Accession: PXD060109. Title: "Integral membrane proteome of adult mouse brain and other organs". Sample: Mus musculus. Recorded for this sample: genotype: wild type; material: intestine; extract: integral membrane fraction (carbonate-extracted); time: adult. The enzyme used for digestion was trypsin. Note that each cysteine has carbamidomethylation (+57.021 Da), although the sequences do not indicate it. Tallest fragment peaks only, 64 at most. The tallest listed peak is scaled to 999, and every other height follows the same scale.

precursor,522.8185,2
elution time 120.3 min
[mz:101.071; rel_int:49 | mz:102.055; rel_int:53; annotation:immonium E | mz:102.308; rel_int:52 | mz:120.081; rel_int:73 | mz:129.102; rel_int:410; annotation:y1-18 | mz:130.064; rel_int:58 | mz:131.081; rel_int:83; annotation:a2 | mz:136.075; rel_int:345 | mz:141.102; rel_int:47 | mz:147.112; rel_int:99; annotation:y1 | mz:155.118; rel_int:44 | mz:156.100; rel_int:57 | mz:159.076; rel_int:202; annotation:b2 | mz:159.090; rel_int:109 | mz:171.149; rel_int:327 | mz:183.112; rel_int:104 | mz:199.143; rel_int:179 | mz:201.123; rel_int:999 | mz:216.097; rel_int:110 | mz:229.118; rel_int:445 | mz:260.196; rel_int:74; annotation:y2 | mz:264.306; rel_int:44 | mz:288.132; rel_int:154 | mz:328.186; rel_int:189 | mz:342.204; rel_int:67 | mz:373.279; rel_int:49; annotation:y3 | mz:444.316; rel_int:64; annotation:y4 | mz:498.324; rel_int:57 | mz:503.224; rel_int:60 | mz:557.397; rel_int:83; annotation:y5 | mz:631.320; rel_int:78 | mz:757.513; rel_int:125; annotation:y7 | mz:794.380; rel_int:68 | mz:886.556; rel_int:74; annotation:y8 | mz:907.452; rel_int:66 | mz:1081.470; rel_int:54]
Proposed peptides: {"TGESILALLK": "secure, 99%"}
Formula: C47H85N11O15; Calculated monoisotopic mass: 1043.6227 Da; Precursor mass error: -0.2 ppm; Share of listed intensity explained: 26%; Backbone bonds with an ion: 7 of 9; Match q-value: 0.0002; Species: Mus musculus; Observed mass: 1043.622 Da; Order not fixed by the main ion series: T1-G2, S4-I5